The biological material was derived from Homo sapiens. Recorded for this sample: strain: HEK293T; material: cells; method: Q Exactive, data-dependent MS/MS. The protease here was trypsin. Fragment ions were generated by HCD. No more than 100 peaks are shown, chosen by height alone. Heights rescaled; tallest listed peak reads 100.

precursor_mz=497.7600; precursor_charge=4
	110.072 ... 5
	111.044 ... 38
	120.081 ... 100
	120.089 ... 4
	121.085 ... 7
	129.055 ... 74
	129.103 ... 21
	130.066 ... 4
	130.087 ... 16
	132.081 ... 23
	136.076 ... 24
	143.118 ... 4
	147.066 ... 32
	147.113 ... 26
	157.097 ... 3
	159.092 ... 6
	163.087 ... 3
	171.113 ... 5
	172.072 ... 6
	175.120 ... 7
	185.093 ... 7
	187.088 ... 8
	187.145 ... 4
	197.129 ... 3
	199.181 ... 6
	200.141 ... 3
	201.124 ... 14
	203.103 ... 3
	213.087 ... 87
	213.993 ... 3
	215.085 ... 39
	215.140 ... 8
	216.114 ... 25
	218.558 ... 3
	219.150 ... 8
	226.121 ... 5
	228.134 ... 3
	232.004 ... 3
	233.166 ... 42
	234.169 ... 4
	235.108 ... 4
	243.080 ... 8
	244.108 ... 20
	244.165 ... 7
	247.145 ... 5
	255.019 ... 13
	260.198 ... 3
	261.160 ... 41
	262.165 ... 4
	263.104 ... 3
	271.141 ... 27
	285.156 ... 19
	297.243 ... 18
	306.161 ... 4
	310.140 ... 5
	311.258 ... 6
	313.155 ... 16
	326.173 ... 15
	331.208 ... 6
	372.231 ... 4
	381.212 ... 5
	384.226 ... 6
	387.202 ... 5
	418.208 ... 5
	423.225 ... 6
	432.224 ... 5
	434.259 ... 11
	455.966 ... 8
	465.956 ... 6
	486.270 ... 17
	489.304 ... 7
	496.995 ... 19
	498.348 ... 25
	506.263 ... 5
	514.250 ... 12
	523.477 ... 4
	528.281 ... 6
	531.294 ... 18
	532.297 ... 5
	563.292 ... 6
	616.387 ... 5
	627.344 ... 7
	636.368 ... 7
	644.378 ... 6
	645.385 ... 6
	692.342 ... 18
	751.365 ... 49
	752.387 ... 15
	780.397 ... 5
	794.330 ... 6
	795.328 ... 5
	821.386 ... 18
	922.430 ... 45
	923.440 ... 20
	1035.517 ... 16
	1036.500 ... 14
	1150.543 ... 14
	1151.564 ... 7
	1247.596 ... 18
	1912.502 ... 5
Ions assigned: {"120.081": "imm F", "121.085": "imm F 13C", "129.103": "y1-H2O", "130.087": "y1-NH3", "147.113": "y1", "233.166": "a2", "234.169": "a2 13C", "261.160": "b2", "262.165": "b2 13C", "271.141": "internal-VGN", "285.156": "internal-GNL", "310.140": "internal-PPD", "326.173": "internal-PDI", "384.226": "internal-VGNL", "418.208": "internal-FVGN", "423.225": "internal-LPPD", "434.259": "y3", "531.294": "b5", "532.297": "b5 13C", "563.292": "y4", "616.387": "a6", "644.378": "b6", "692.342": "y5", "821.386": "y6", "922.430": "y7", "923.440": "y7 13C", "1035.517": "y8", "1150.543": "y9", "1247.596": "y10"}
Shortlist:
* LFVGNLPPDITEEEMRK 99%
Formula: C88H142N22O28S | Error: +1.2 ppm | Share of listed intensity explained: 39% | Cleavages seen: 12 of 16 | Protein's organism: Homo sapiens